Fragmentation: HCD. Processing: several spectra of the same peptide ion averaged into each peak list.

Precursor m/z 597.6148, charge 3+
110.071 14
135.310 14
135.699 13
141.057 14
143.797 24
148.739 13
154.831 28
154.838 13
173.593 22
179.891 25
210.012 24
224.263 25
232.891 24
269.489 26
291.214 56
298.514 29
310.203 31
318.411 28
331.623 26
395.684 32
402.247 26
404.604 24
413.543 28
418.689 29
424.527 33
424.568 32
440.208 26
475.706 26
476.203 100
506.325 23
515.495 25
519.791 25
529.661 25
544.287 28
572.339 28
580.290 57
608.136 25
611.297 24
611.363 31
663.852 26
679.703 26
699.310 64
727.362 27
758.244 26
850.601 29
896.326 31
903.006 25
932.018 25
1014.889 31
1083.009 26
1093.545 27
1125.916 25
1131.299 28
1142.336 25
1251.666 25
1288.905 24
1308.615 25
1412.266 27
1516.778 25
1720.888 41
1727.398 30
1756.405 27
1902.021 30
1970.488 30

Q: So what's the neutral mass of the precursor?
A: 1789.823 Da = 3 × (m/z − 1.00728).

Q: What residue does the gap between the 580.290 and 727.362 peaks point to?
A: The distance between the peaks is 147.072, which fits the residue mass of phenylalanine (F), 147.068.

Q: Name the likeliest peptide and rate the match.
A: (itraq4)-YFEDHDLFC(cam)EK(itraq4), 0.99

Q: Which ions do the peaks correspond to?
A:
110.071 → imm. H
291.214 → y1+
402.247 → y2-H2O+
418.689 → b5++
476.203 → b6++
580.290 → y3+
699.310 → b4+
727.362 → y4+

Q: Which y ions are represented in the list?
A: y1, y3 and y4.

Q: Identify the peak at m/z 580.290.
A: m/z 580.290 is due to y3+, that is, the last 3 residues (CEK), charge 1+.

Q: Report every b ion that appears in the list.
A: b4, b5 and b6.